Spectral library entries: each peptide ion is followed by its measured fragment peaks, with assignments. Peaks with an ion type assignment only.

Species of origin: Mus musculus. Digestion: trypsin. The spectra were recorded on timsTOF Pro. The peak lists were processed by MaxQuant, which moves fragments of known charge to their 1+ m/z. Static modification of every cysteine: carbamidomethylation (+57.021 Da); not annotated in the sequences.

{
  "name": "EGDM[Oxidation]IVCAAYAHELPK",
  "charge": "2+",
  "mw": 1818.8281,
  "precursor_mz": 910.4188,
  "mzs": [244.1646, 284.0852, 320.0880, 431.1216, 449.1313, 486.2878, 498.2198, 534.2191, 544.2048, 562.2136, 597.2850, 623.3490, 633.2897, 643.2800, 661.2857, 686.3583, 694.3867, 803.3072, 821.3209, 857.4528, 928.4896, 963.3852, 999.5247, 1159.5543, 1258.6187, 1518.7437, 1690.7988, 1819.8309],
  "intensities": [21, 13, 11, 53, 37, 18, 23, 51, 17, 49, 15, 54, 40, 36, 83, 16, 34, 23, 15, 51, 46, 16, 62, 115, 62, 19, 21, 1000],
  "annotation": ["y2", "b3-H2O", "internal GDM[Oxidation]", "b4-H2O", "b4", "y4", "b5-CH4SO", "a5", "b5-H2O", "b5", "b6-CH4SO", "y5", "a6", "b6-H2O", "b6", "y12(2+)", "y6", "b7-H2O", "b7", "y7", "y8", "b9", "y9", "y10", "y11", "y13", "y15", "precursor"]
}
Probability correct: 99%

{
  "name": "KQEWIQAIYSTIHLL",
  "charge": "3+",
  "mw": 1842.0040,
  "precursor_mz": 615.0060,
  "mzs": [257.1616, 382.2463, 428.2267, 439.2284, 495.3313, 557.2672, 571.3131, 572.2874, 668.3373, 683.4040, 685.3662, 731.3844, 813.4242, 846.4700, 867.4349, 884.4623, 959.5543, 1030.5894, 1229.6396],
  "intensities": [61, 85, 62, 69, 133, 116, 160, 767, 99, 283, 1000, 109, 230, 669, 210, 967, 117, 107, 781],
  "annotation": ["b2", "y3", "internal WIQ", "internal STIH", "y4", "internal QEWI", "y10-NH3(2+)", "b4", "b5-NH3", "y6", "b5", "b12(2+)", "b6", "y7", "b7-NH3", "b7", "y8", "y9", "b10-H2O"]
}
Probability correct: 99%

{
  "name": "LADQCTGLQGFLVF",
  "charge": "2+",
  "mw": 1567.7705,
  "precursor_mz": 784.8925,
  "mzs": [265.1535, 318.1796, 333.1550, 417.2480, 428.2116, 446.2395, 588.2436, 689.2895, 710.3851, 746.3127, 831.3991, 841.3850, 842.3739, 859.3955, 959.4603, 970.4329, 987.4540, 1026.4698, 1027.4518, 1044.4753, 1163.5492, 1173.5269, 1191.5419, 1276.6307, 1286.6101, 1304.6261],
  "intensities": [95, 53, 24, 78, 46, 34, 109, 108, 55, 140, 62, 30, 37, 289, 27, 31, 366, 21, 108, 1000, 296, 58, 728, 45, 49, 346],
  "annotation": ["y2", "internal GFL", "internal QGF", "internal GFLV", "b4", "internal LQGF", "b5", "b6", "y6", "b7", "a8", "b8-H2O", "b8-NH3", "b8", "a9", "b9-NH3", "b9", "b10-H2O", "b10-NH3", "b10", "a11", "b11-H2O", "b11", "a12", "b12-H2O", "b12"]
}
Probability correct: 99%